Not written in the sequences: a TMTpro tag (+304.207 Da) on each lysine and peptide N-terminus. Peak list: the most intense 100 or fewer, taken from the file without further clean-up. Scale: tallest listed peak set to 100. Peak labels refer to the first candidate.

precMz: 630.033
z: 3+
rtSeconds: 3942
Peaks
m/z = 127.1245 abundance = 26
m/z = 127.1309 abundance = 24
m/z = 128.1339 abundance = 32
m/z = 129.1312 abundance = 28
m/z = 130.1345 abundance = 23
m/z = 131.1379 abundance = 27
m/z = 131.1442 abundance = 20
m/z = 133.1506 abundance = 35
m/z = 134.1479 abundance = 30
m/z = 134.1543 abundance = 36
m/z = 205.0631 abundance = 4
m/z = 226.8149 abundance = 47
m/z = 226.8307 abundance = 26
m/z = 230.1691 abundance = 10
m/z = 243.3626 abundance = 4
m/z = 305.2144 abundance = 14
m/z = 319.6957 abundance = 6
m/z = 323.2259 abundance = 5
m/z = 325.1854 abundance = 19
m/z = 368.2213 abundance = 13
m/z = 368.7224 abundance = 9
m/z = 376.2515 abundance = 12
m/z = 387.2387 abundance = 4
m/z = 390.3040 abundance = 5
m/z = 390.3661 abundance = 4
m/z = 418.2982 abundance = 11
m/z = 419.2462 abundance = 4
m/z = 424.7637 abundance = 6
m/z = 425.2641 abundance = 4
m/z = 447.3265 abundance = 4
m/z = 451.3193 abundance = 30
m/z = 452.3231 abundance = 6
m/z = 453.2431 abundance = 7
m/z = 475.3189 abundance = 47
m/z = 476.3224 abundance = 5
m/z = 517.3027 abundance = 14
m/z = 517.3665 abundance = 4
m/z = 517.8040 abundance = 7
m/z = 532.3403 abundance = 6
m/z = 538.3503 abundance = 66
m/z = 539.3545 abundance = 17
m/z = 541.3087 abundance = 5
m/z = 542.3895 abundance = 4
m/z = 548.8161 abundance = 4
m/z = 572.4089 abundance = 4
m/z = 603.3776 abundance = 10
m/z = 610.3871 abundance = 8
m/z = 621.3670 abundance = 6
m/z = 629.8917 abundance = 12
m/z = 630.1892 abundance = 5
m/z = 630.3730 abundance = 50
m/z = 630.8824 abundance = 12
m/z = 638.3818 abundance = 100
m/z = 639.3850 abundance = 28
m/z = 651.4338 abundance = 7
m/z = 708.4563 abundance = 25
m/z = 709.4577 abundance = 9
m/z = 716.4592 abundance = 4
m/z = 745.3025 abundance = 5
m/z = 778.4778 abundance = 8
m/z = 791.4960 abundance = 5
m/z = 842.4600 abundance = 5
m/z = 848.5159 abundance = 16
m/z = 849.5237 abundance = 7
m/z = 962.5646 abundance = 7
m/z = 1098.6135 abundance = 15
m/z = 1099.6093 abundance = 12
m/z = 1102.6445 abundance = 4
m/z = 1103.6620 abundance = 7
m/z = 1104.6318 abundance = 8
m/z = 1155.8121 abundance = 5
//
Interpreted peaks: 451.32 -> y_1, 538.35 -> y_2, 651.43 -> y_3, 708.46 -> y_4, 376.25 -> b_1, 475.32 -> b_2, 638.38 -> b_3, 848.52 -> b_5, 962.56 -> b_6, 791.50 -> y_5-64, 419.25 -> y_5-18^2, 447.33 -> a_2, 610.39 -> a_3, 205.06 -> int. M(ox)G, 325.19 -> int. PIN, 305.21 -> intact tag, 127.12 -> reporter, 127.13 -> reporter, 128.13 -> reporter, 129.13 -> reporter, 130.13 -> reporter, 131.14 -> reporter, 131.14 -> reporter, 133.15 -> reporter, 134.15 -> reporter, 134.15 -> reporter, 452.32 -> y_1+i, 476.32 -> b_2+i, 539.35 -> y_2+i, 639.39 -> b_3+i, 709.46 -> y_4+i, 849.52 -> b_5+i
Potential peptides:
1. AVYPINAM(ox)GISK	99%
Molecular formula: C73[13C]14H144N16[15N]4O23S; Monoisotopic mass: 1887.0785 Da; Explained intensity: 66%; Bond coverage: 9 of 11; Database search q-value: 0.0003; Protein match: UDP-glucose 4-epimerase (capE, Q6MME2); Position in protein: 130-141; Taxon: Bdellovibrio bacteriovorus; Observed mass: 1887.077 Da

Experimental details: The sample derives from Bdellovibrio bacteriovorus HD100. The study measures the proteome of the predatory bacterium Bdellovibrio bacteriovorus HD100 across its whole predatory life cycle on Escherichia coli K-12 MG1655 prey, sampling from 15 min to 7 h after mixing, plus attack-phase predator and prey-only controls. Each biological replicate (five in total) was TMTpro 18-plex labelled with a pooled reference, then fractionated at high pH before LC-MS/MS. Experimental condition: strain: HD100 and K-12 MG1655; material: cell pellet; genotype: wild type; medium: Ca/HEPES buffer. Digest: trypsin. Instrument = Orbitrap Fusion Lumos.